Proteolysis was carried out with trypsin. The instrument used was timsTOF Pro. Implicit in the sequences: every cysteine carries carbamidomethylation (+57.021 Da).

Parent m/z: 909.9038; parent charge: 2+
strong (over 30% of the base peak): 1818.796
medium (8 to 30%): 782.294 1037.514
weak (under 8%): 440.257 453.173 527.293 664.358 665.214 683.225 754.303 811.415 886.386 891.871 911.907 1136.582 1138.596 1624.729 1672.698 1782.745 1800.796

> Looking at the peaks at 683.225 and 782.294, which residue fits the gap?
Observed 99.069, residue mass 99.068, matched to valine (V).

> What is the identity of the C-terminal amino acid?
K = lysine.

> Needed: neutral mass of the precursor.
In daltons, 1817.793, from (m/z − 1.00728) × 2.

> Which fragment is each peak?
- 440.257: y4+
- 527.293: y5+
- 664.358: y6+
- 811.415: y7+
- 1037.514: y9+
- 1136.582: y10+
- 1624.729: y14+
- 453.173: b4+
- 683.225: b6+
- 782.294: b7+
- 1672.698: b15+
- 665.214: b6-H2O+
- 754.303: a7+
- 1818.796: precursor+

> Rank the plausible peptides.
GHEEDDVPEFHSHGVK
ID confidence: high

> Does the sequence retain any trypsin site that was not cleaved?
No missed cleavages.

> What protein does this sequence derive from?
Fibrinogen alpha chain (LOC106578169, A0A1S3N9Y0, Salmo salar), residues 468 to 483.

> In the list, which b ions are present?
b4, b6, b7 and b15.

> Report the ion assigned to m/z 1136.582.
The peak at m/z 1136.582 is assigned to y10+, which represents the last 10 residues (VPEFHSHGVK), charge 1+.